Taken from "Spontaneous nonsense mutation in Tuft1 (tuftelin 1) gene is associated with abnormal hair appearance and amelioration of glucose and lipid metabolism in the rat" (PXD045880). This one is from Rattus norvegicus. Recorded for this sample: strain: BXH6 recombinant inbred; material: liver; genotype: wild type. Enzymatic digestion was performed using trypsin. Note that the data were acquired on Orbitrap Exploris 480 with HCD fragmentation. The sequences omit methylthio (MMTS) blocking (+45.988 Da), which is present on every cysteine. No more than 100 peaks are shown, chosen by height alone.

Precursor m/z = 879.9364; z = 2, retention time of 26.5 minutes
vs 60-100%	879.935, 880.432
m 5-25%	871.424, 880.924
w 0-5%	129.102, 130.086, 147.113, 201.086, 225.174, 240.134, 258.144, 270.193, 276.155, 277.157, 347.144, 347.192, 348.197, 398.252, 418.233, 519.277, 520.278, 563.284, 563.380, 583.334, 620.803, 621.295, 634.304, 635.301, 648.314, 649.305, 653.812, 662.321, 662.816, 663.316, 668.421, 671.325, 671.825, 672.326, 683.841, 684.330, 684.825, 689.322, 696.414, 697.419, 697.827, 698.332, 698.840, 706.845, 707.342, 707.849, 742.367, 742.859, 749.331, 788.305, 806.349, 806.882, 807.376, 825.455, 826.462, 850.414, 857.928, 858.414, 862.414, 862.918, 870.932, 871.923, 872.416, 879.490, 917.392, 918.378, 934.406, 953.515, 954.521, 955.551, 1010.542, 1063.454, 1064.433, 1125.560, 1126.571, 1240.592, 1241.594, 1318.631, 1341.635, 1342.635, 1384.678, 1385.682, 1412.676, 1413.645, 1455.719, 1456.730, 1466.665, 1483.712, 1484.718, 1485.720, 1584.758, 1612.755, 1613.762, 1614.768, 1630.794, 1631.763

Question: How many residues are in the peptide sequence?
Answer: 16 residues in total.

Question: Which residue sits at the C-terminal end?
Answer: Lysine, symbol K.

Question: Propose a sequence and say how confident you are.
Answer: RLQGQLEQGDDTAAEK
Est. probability: 0.99

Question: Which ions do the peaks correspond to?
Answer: 879.94 [prec^2], 880.43 [prec^2 M+1], 871.42 [prec-NH3^2], 1240.59 [b11], 871.92 [prec-NH3^2 M+1], 147.11 [y1], 347.19 [y3], 519.28 [y5], 1612.76 [b15], 1483.71 [b14], 1125.56 [b10], 870.93 [prec-H2O^2], 825.46 [b7], 1412.68 [b13], 276.16 [y2], 671.33 [b12^2], 634.30 [y6], 953.52 [b8], 129.10 [y1-H2O], 1613.76 [b15 M+1], 1241.59 [b11 M+1], 1484.72 [b14 M+1], 258.14 [y2-H2O], 418.23 [y4], 1126.57 [b10 M+1], 662.32 [b12-H2O^2], 696.41 [b6], 130.09 [y1-NH3], 662.82 [b12-H2O^2 M+1], 1341.64 [b12], 583.33 [b5], 671.83 [b12^2 M+1], 806.35 [y8], 742.37 [b14^2], 826.46 [b7 M+1], 934.41 [y9], 1384.68 [a13], 398.25 [b3], 706.85 [b13^2], 1455.72 [a14], 954.52 [b8 M+1], 806.88 [b15^2], 620.80 [b11^2], 1342.64 [b12 M+1], 707.34 [b13^2 M+1], 1063.45 [y10], 807.38 [b15^2 M+1], 1010.54 [b9], 663.32 [b12-H2O^2 M+2], 1614.77 [b15 M+2], 520.28 [y5 M+1], 201.09 [internal AE], 270.19 [b2], 672.33 [b12^2 M+2], 1584.76 [y15-H2O], 917.39 [y9-NH3], 563.28 [b10^2], 1485.72 [b14 M+2], 749.33 [y7], 697.42 [b6 M+1], 1456.73 [a14 M+1], 277.16 [y2 M+1], 668.42 [a6], 348.20 [y3 M+1], 707.85 [b13^2 M+2], 1385.68 [a13 M+1]

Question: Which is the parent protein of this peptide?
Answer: ATP-binding cassette sub-family F member 1 (Abcf1, Q6MG08), residues 390 to 405 (other genes whose proteins hold it: 1).

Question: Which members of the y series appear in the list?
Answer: y1, y2, y3, y4, y5, y6, y7, y8, y9 and y10.

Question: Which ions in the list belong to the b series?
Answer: b2, b3, b5, b6, b7, b8, b9, b10, b11, b12, b13, b14 and b15.

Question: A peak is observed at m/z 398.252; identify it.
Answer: The signal at m/z 398.252 corresponds to b3, namely the first 3 residues (RLQ), charge 1+.